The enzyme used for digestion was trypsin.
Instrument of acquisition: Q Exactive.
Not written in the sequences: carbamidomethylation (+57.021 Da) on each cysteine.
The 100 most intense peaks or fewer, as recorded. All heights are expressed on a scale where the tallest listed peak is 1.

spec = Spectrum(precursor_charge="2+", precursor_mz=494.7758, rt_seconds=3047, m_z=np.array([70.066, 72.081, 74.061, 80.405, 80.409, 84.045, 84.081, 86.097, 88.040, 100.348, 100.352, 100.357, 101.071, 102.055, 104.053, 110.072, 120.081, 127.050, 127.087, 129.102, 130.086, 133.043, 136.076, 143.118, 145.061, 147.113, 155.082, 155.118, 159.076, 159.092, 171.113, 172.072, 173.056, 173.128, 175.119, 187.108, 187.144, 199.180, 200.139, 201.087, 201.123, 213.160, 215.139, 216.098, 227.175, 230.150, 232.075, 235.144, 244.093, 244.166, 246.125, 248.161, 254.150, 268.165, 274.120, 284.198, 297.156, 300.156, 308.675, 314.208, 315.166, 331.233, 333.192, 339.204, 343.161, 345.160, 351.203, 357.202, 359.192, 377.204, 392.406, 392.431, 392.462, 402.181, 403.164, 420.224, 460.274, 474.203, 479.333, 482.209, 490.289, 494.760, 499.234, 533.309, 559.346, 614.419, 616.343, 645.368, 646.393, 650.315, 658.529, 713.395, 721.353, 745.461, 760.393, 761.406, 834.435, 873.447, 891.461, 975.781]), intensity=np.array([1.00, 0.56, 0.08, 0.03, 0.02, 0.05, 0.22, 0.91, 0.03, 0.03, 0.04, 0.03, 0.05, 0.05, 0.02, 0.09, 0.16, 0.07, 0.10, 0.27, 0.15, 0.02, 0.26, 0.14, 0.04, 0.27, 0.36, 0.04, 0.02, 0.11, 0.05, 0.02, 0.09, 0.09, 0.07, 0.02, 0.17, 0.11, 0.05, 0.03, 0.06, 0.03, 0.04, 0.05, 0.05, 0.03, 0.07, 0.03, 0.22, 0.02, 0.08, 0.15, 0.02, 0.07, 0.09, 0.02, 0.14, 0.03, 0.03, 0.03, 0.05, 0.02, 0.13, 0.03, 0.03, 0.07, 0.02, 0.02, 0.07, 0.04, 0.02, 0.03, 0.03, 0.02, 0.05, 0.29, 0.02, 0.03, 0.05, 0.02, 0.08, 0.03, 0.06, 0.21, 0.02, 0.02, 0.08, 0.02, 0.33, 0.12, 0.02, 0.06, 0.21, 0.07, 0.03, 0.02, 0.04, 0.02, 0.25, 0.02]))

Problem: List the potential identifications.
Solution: GDAVIISWK
Certainty: very strong

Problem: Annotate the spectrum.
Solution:
mz,ion
86.097,L/I immonium
72.081,V immonium
646.393,y_5
420.224,y_3
147.113,y_1
129.102,y_1-H2O
244.093,b_3
84.081,K-NH3 immonium
533.309,y_4
130.086,y_1-NH3
333.192,y_2
159.092,W immonium
173.056,b_2
745.461,y_6
216.098,a_3
315.166,a_4
145.061,a_2
343.161,b_4
314.208,internal IIS
88.040,D immonium
284.198,internal AVI

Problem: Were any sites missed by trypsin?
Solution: No, none.

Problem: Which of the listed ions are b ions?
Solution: b2, b3 and b4.

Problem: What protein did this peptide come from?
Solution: Tetratricopeptide repeat protein (TPHV1_210099, A0A0B7GYX4, Treponema phagedenis), residues 100 to 108; number of other genes with the same peptide: 1.

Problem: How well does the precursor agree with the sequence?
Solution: Referenced to the computed m/z of 494.7767, the error is -1.9 ppm.